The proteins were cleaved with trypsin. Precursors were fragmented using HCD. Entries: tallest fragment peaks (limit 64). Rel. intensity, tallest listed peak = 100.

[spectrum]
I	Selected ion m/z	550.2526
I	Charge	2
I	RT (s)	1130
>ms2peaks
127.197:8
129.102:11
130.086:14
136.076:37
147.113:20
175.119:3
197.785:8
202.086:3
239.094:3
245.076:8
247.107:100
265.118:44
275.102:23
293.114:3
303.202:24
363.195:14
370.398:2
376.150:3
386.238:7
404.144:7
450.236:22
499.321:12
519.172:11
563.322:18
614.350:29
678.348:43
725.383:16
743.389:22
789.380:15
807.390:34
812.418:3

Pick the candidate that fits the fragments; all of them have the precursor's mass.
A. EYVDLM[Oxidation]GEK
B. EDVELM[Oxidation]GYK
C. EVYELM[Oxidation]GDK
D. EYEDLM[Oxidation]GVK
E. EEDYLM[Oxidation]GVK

EYEDLM[Oxidation]GVK, candidate D. Counting the matched b and y ions gives 3 for A, 2 for B, 1 for C, 7 for D and 4 for E.

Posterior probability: 99%
Explained peaks: y1+ +K 147.113, y3+ +GV 303.202, y4+ +M[Oxidation] 450.236, y5+ +L 563.322, y6+ +D 678.348, y7+ +E 807.390, b2+ +EY 293.114, y1-H2O+ 129.102, y1-NH3+ 130.086, y4-CH4SO+ 386.238, y5-CH4SO+ 499.321, y6-CH4SO+ 614.350, y7-CH4SO+ 743.389, y7-H2O+ 789.380, b2-H2O+ 275.102, b3-H2O+ 404.144, b4-H2O+ 519.172, a2+ 265.118, int ED 245.076, int DLM[Oxidation] 376.150, imm Y 136.076